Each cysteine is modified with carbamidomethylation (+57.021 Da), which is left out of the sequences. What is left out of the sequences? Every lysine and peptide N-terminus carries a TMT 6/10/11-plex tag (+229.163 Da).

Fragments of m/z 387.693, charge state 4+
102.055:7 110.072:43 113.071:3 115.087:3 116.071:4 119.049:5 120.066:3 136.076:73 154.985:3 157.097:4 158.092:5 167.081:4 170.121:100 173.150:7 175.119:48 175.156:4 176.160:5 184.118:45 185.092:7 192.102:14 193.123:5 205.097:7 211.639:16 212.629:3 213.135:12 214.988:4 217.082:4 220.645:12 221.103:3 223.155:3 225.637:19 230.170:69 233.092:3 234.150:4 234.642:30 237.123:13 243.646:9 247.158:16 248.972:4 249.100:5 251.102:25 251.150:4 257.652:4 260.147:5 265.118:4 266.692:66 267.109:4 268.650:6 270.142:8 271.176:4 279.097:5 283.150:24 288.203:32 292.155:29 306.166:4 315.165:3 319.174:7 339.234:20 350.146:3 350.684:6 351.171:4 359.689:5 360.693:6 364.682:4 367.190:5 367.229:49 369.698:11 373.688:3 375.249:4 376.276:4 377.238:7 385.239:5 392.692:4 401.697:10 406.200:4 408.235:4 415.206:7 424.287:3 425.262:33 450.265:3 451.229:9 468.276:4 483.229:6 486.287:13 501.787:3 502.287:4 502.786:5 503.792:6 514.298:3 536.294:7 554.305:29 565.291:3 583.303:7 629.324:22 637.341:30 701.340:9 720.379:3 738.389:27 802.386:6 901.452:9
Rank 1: HTN[+0.9840]YTM[+15.9949]EHIR, tentative, 50%; or HTN[+0.9840]YTM[+15.9949]EHLR, tentative, 50%
I/L variants: identical fragment masses.
Matched peaks, taking the likeliest candidate:
136.076 → imm(Y)
230.170 → cleaved tag
367.229 → b(1)
175.119 → y(1)
184.118 → b(1)^2+
110.072 → imm(H)
425.262 → y(3)
288.203 → y(2)
637.341 → y(5)-64
234.642 → b(2)^2+
554.305 → y(4)
292.155 → b(3)^2+
738.389 → y(6)-64
251.102 → N[+0.9840]Y-28 internal
283.150 → b(3)-18^2+
339.234 → a(1)
225.637 → b(2)-18^2+
237.123 → YT-28 internal
213.135 → y(3)^2+
369.698 → y(6)-64^2+
401.697 → y(6)^2+
701.340 → y(5)
451.229 → y(7)-64^2+
901.452 → y(7)-64
102.055 → imm(E)
319.174 → y(5)-64^2+
536.294 → y(4)-18
415.206 → b(5)-18^2+
583.303 → b(3)
483.229 → y(7)^2+
802.386 → y(6)
268.650 → y(4)-18^2+
158.092 → y(1)-17
279.097 → N[+0.9840]Y internal
249.100 → EH-18 internal
217.082 → TN[+0.9840] internal
468.276 → b(2)
267.109 → EH internal
351.171 → y(5)^2+
408.235 → y(3)-17
265.118 → YT internal
392.692 → y(6)-18^2+
251.150 → HI internal
271.176 → y(2)-17
364.682 → b(4)-18^2+
223.155 → HI-28 internal
450.265 → b(2)-18
373.688 → b(4)^2+
565.291 → b(3)-18

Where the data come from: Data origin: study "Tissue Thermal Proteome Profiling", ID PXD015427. In terms of species, the sample is from Rattus norvegicus. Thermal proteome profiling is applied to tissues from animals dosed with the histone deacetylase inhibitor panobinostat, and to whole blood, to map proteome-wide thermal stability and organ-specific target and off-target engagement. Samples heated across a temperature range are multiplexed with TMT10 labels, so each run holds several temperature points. Protein cleavage by trypsin. The mass spectrometer used was Q Exactive, with HCD as the fragmentation method.